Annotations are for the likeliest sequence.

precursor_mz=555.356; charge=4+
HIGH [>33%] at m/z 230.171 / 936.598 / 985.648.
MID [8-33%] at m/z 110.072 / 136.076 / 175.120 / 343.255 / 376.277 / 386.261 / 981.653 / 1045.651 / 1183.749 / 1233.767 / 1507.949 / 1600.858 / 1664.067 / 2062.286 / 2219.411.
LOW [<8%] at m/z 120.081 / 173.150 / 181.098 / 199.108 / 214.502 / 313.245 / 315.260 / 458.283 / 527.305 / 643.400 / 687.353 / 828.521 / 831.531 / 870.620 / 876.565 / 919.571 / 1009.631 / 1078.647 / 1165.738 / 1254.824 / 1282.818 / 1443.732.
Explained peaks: {"175.120": "y1", "936.598": "y6", "1233.767": "y9", "343.255": "b1", "870.620": "b4", "985.648": "b5", "1183.749": "b7", "1282.818": "b8", "919.571": "y6-NH3", "1165.738": "b7-H2O", "315.260": "a1", "1254.824": "a8", "643.400": "internal GLK(+229.16)D", "110.072": "imm. H", "230.171": "cleaved tag"}
Proposed sequence: (+229.16)-IGLK(+229.16)DPTVPAVK(+229.16)HR (prob. 90%)
PTMs: a TMT 6/10/11-plex tag on the N-terminus, a TMT 6/10/11-plex tag on K4 and a TMT 6/10/11-plex tag on K12
Molecular formula: C93[13C]12H179N24[15N]3O24
Intensity explained: 56%
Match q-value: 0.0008
Source protein: Nesprin-2 (SYNE2, Q8WXH0)
Location: 1453-1466
Stretches of unproven order: G2-K4, P6-T7, P9-H13

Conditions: Sample species: Homo sapiens. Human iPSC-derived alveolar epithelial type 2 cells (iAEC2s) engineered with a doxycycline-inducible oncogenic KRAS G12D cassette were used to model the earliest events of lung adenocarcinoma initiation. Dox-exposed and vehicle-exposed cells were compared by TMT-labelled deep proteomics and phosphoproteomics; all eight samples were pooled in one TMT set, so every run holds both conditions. Sample details: strain: iPSC line with NKX2-1 GFP and SFTPC tdTomato reporters; material: iPSC-derived alveolar epithelial type 2 cells; genotype: doxycycline-inducible KRAS G12D in AAVS1; extract: whole proteome; tmt mix: doxycycline vs vehicle. Digestion enzyme: trypsin. The instrument used was Q Exactive HF-X. Fragment m/z values are singly charged equivalents where a charge could be assigned, and as recorded otherwise.